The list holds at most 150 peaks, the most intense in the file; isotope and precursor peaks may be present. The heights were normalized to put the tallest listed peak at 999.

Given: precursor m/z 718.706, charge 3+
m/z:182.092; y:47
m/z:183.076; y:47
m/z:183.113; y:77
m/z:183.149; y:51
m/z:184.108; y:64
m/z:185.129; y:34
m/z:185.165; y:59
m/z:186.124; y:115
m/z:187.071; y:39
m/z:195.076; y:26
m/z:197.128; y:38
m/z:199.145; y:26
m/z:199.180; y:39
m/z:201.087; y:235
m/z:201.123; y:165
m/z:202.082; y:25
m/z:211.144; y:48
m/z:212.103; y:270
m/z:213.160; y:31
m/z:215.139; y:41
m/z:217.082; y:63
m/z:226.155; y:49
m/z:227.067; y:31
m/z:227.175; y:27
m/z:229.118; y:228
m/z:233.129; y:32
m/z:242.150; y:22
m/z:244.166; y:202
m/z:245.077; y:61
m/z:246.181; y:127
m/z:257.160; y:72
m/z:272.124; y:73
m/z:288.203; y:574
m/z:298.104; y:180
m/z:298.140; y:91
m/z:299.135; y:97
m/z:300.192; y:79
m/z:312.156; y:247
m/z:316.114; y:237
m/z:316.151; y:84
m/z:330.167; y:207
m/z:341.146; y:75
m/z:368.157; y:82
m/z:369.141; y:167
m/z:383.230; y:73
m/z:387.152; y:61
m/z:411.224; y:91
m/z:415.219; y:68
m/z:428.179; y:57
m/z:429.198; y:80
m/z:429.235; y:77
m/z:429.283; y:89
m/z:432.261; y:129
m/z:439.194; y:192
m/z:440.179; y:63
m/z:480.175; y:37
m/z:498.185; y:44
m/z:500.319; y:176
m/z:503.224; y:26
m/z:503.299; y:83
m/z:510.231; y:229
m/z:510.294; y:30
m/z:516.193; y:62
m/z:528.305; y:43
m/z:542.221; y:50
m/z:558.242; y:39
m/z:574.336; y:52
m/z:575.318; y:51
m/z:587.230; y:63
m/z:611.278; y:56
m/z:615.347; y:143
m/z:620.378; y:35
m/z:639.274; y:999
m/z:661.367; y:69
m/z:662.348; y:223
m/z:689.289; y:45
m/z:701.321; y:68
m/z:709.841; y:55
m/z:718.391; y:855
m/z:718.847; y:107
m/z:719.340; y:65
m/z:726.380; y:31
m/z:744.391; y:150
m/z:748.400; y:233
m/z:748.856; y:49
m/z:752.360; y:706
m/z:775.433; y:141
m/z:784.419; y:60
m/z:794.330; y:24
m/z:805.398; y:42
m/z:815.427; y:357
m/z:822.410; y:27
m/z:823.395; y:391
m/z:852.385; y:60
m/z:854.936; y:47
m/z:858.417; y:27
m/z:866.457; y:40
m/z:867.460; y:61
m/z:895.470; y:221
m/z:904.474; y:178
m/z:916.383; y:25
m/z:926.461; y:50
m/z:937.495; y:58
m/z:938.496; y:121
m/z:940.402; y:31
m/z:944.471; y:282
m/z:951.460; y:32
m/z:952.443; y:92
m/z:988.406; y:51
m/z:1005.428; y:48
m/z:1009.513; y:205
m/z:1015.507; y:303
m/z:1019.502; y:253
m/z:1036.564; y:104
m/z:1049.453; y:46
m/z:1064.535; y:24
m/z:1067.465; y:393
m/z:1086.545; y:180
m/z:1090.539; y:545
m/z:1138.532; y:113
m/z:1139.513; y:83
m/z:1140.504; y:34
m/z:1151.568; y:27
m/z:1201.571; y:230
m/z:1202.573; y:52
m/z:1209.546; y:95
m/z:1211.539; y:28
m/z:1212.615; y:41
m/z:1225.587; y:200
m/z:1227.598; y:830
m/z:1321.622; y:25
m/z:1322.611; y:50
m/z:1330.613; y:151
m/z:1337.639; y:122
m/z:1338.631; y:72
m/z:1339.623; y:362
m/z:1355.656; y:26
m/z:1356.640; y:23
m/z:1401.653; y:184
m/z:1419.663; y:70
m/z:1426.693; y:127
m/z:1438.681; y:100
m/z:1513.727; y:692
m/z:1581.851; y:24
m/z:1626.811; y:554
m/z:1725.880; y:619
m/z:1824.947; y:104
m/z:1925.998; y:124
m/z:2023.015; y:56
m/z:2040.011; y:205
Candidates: {"IDTVVISAQHADEISTADLR": 0.99}
Matched intensity: 36% | Bond coverage: 15 of 19 | Source protein: S-adenosylmethionine synthase 2 (SAM2, P19358) | Location: 189-208
Annotated peaks:
y11	1227.598
y14	1513.727
y16	1725.880
y2	288.203
y15	1626.811
y10	1090.539
y9	1019.502
b3-H2O	312.156
int(ADE)	316.114
b2	229.118
y6	662.348
b3	330.167
int(ADE-H2O)	298.104
y8	904.474
a2	201.123
y7	775.433
y13	1426.693
y18	1925.998
y12-H2O	1337.639
y17	1824.947
int(DTV-H2O)	298.140
b4-H2O	411.224
int(DTV)	316.151
int(ADEI)	429.198
int(TVV)	300.192
b4	429.235
y12-H2O M+1	1338.631
int(DTVV)	415.219
y19-H2O	2023.015
y5	575.318
y14-NH3²⁺	748.856
y16-NH3²⁺	854.936
b5	528.305
y15-NH3²⁺	805.398
b5-H2O	510.294
y12	1355.656

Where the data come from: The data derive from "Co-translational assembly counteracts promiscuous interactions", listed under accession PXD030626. Sample: Saccharomyces cerevisiae. Proteins were subjected to digestion with trypsin. Mass spectrometer used: Orbitrap Fusion Lumos. These are deconvoluted peaks, so an ion of higher charge, the precursor included, can appear at its 1+ m/z.